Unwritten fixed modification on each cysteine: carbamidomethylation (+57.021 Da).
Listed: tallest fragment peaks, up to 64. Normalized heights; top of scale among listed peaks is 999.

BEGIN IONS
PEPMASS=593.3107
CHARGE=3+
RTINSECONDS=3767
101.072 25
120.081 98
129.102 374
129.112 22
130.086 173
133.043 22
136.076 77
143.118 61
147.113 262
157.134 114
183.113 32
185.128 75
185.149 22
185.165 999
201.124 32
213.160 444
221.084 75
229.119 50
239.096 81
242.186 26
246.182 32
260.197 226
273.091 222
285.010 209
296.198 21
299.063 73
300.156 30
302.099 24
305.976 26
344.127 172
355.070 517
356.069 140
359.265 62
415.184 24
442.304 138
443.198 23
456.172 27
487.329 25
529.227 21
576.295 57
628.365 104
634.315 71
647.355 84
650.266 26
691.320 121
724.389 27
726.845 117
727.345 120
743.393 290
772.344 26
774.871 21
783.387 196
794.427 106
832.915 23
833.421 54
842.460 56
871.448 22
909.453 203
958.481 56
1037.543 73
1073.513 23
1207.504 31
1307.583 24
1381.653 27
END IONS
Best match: IVLADDNKDFCQVLK
P(correct): 99%
Mods: only the fixed ones; Formula: C78H128N20O25S; Theoretical neutral mass: 1776.9080 Da; Precursor mass error: +1.3 ppm; Explained intensity: 59%; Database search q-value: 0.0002; Precursor neutral mass: 1776.910 Da; Order not fixed by the main ion series: none
Fragment ions:
- 101.072: Q immonium
- 120.081: F immonium
- 129.102: y1-18
- 130.086: y1-17
- 133.043: C(cam) immonium
- 147.113: y1
- 157.134: internal LA-28
- 185.128: internal LA
- 185.165: a2
- 213.160: b2
- 242.186: y2-18
- 260.197: y2
- 300.156: internal LAD
- 302.099: internal ADD
- 359.265: y3
- 415.184: internal LADD
- 487.329: y4
- 576.295: y9^2+
- 647.355: y5
- 691.320: y11^2+
- 726.845: y12^2+
- 727.345: y12^2+ iso1
- 774.871: y13-17^2+
- 783.387: y13^2+
- 794.427: y6
- 832.915: y14^2+
- 909.453: y7
- 1037.543: y8
- 1381.653: y11

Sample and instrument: The material is from Clostridioides difficile 630. Experimental condition: strain: 630; material: spores; extract: total spore proteins, urea 8 M. The peptides come from proteins digested with trypsin. Instrument: Q Exactive HF; fragmentation: HCD.